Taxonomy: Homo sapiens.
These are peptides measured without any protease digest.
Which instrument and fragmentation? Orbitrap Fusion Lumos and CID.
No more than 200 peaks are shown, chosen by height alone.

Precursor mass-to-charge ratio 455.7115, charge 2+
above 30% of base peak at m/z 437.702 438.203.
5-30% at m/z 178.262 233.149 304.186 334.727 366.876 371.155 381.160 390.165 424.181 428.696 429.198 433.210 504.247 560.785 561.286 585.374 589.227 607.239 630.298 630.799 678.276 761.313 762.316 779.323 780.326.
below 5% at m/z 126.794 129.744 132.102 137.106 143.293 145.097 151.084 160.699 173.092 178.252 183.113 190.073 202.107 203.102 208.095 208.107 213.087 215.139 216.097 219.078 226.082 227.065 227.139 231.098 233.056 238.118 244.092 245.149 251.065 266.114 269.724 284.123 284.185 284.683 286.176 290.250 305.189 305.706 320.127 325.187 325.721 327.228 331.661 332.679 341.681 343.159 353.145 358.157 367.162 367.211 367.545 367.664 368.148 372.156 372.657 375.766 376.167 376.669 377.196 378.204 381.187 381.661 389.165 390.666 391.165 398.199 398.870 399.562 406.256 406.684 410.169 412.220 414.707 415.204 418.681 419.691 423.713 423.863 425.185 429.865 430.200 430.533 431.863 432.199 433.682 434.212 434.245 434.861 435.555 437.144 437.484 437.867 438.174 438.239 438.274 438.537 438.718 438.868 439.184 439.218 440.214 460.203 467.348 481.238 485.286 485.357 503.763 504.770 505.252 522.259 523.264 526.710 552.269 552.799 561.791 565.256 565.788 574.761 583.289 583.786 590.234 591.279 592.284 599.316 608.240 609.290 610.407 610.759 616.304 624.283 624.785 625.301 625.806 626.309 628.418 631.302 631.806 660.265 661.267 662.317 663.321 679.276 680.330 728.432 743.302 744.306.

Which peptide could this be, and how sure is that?
ETASAM(ox)ATL (confident)

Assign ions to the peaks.
y1 132.102, y2 233.149, y3 304.186, y5 522.259, y6 609.290, y7 680.330, b2 231.098, b4 389.165, b5 460.203, b6 607.239, b7 678.276, b8 779.323, y2-H2O 215.139, y3-H2O 286.176, y4-H2O 433.210, y5-H2O 504.247, y6-H2O 591.279, y7-H2O 662.317, b2-H2O 213.087, b3-H2O 284.123, b4-H2O 371.155, b6-H2O 589.227, b7-H2O 660.265, b8-H2O 761.313, a2 203.102, precursor-CH4SO++ 423.713, internal-M(ox)AT 320.127, internal-AM(ox)AT 391.165, y3 isotope 305.189, b4-H2O isotope 372.156, y4-H2O isotope 434.212, y5-H2O isotope 505.252, y5 isotope 523.264, b6-H2O isotope 590.234, y6-H2O isotope 592.284, b6 isotope 608.240, b7-H2O isotope 661.267, y7-H2O isotope 663.321, b7 isotope 679.276, b8-H2O isotope 762.316, b8 isotope 780.326

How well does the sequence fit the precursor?
theoretical_mz=455.7130; error=-3.2 ppm.

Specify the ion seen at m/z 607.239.
m/z: 607.239 | Ion: b6 | Description: the first 6 residues (ETASAM), charge 1+